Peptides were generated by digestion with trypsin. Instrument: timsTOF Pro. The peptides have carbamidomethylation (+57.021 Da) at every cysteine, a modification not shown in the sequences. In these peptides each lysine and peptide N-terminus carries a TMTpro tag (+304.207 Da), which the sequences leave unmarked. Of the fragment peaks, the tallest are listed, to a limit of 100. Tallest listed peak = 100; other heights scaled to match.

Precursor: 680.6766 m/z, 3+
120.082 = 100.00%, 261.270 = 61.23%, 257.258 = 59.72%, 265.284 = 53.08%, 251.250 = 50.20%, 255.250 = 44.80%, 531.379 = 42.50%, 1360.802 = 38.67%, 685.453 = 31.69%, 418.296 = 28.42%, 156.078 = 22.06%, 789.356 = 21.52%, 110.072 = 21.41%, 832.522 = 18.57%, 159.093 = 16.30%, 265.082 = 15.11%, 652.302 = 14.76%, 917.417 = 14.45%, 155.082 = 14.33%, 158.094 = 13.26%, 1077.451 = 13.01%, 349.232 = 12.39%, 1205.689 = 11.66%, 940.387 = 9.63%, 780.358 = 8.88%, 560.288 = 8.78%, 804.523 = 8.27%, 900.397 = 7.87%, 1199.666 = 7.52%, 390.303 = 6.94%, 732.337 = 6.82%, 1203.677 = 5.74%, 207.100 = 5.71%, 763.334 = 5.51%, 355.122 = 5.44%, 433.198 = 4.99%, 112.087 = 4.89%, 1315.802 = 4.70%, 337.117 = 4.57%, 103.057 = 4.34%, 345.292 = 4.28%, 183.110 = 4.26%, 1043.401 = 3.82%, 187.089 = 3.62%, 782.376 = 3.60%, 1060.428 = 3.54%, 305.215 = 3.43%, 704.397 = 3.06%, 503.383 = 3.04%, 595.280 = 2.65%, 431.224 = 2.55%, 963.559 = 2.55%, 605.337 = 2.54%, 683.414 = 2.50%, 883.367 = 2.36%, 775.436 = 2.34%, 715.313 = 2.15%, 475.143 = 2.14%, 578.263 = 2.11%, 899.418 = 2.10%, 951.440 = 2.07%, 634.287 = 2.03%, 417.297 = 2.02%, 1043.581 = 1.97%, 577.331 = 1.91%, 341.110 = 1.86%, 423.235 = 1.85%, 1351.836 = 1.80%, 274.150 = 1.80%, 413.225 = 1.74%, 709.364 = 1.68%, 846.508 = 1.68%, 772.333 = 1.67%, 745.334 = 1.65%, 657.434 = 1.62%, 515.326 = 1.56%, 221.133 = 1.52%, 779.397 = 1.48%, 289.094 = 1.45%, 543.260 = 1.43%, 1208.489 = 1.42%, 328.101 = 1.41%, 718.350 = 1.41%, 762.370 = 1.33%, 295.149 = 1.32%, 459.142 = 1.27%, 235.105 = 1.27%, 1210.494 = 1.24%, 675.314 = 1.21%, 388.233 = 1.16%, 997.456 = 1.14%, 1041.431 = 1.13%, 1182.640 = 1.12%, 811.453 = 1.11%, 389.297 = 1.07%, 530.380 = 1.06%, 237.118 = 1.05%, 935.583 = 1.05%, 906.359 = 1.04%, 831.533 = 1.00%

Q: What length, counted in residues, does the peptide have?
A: It contains 15 residues.

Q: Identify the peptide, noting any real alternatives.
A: IIPGFMCQGGDFTRH, probability 99%

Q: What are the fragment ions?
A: [(120.082, "immonium F"), (531.379, "b2"), (685.453, "b4"), (418.296, "b1"), (156.078, "y1"), (789.356, "y7"), (110.072, "immonium H"), (832.522, "b5"), (917.417, "y8"), (1077.451, "y9"), (560.288, "y4"), (804.523, "a5"), (900.397, "y8-NH3"), (390.303, "a1"), (732.337, "y6"), (112.087, "immonium R-NH3"), (1060.428, "y9-NH3"), (305.215, "whole tag"), (503.383, "a2"), (963.559, "b6"), (715.313, "y6-NH3"), (899.418, "y8-H2O"), (413.225, "y3"), (772.333, "y7-NH3"), (543.260, "y4-NH3"), (1208.489, "y10"), (295.149, "y2-NH3"), (675.314, "y5")]

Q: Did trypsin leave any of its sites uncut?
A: The sequence shows 1: after R14.

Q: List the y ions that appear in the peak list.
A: y1, y3, y4, y5, y6, y7, y8, y9 and y10.

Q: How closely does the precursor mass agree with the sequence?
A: Calc. m/z 680.6753, error +1.9 ppm.